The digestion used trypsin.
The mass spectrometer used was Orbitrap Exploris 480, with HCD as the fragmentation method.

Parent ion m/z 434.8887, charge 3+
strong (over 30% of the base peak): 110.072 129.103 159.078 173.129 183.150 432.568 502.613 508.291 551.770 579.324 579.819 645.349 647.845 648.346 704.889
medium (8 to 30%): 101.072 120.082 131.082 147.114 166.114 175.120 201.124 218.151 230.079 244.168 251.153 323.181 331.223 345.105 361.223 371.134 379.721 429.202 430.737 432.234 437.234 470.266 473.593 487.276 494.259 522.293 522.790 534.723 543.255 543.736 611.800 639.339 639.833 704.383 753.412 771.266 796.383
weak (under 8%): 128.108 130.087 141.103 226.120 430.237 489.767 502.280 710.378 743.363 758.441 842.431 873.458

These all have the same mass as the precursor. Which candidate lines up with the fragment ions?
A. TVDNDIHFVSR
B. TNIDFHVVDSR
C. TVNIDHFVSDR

Chosen: A (TVDNDIHFVSR).

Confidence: 0.99
Fragment annotation:
* 173.129 = a2+
* 110.072 = Imm-H
* 645.349 = y5+
* 508.291 = y4+
* 551.770 = y9++
* 345.105 = DND internal
* 175.120 = y1+
* 323.181 = y5++
* 494.259 = y8++
* 201.124 = b2+
* 543.255 = y9-NH3++
* 361.223 = y3+
* 437.234 = y7++
* 120.082 = Imm-F
* 379.721 = y6++
* 873.458 = y7+
* 758.441 = y6+